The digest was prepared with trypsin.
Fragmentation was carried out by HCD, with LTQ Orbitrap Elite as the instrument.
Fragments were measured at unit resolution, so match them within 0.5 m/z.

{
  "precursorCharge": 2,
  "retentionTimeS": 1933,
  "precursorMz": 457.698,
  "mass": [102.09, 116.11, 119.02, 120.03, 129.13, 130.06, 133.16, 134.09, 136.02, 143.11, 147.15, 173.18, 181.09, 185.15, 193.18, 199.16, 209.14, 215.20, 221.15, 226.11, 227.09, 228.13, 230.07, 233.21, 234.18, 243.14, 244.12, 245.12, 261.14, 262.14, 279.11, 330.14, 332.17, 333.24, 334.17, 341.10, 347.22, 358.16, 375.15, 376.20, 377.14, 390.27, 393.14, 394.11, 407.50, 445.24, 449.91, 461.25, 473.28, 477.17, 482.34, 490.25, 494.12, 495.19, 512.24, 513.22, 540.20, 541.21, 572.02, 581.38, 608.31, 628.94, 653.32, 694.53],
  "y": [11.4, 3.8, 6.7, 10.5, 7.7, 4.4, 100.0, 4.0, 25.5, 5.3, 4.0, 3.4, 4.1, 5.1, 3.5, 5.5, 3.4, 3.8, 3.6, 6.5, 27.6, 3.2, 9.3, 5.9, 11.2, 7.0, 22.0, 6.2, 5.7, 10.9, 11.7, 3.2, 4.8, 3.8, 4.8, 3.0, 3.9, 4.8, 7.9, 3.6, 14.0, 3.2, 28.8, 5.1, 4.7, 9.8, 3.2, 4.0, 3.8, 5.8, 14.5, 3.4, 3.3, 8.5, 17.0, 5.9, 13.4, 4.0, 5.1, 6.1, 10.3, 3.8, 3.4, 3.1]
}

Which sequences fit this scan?
YDNFLEN
Confidence: 98%

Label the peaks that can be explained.
120.03 [imm. F] | 133.16 [y1] | 244.12 [y2-H2O] | 261.14 [b2-H2O] | 262.14 [y2] | 279.11 [b2] | 358.16 [y3-NH3] | 393.14 [b3] | 394.11 [b3 13C] | 512.24 [a4] | 540.20 [b4] | 541.21 [b4 13C] | 653.32 [b5]

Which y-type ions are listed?
y1 and y2.

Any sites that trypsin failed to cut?
Zero.